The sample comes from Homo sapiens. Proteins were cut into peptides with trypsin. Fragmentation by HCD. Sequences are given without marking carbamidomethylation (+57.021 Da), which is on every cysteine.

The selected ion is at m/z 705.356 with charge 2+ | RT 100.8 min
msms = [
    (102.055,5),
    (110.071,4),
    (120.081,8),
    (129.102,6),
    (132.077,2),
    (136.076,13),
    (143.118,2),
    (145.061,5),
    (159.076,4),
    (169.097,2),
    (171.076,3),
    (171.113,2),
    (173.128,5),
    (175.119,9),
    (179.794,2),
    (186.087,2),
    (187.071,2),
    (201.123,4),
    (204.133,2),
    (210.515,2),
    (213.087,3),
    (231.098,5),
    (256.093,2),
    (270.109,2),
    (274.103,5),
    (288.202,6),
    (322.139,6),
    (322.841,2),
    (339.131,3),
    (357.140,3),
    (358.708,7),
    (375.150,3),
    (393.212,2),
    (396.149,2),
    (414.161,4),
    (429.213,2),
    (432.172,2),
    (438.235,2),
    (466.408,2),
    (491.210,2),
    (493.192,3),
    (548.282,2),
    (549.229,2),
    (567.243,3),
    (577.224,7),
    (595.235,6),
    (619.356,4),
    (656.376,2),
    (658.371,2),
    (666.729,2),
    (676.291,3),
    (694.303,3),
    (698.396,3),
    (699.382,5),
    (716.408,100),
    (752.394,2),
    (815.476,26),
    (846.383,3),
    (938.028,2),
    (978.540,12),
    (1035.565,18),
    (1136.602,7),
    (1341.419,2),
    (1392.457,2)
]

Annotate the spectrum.
175.119 is y1; 288.202 is y2; 619.356 is y5; 716.408 is y6; 358.708 is y6²⁺; 815.476 is y7; 978.540 is y8; 1035.565 is y9; 1136.602 is y10; 145.061 is b2; 274.103 is b3; 375.150 is b4; 432.172 is b5; 595.235 is b6; 694.303 is b7; 699.382 is y6-NH3; 256.093 is b3-H2O; 357.140 is b4-H2O; 414.161 is b5-H2O; 577.224 is b6-H2O; 676.291 is b7-H2O; 567.243 is a6; 159.076 is int. TG; 169.097 is int. PA; 187.071 is int. GE; 213.087 is int. ET-H2O; 231.098 is int. ET; 322.139 is int. TGY; 429.213 is int. PPAY; 102.055 is Imm-E; 136.076 is Imm-Y

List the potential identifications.
1) SGETGYVPPAYLR, probability 0.99

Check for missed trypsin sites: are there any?
Missed cleavages: none.

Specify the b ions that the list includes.
b2, b3, b4, b5, b6 and b7.

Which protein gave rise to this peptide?
NCK-interacting protein with SH3 domain (NCKIPSD, Q9NZQ3), residues 42 to 54.

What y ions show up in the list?
y1, y2, y5, y6, y7, y8, y9 and y10.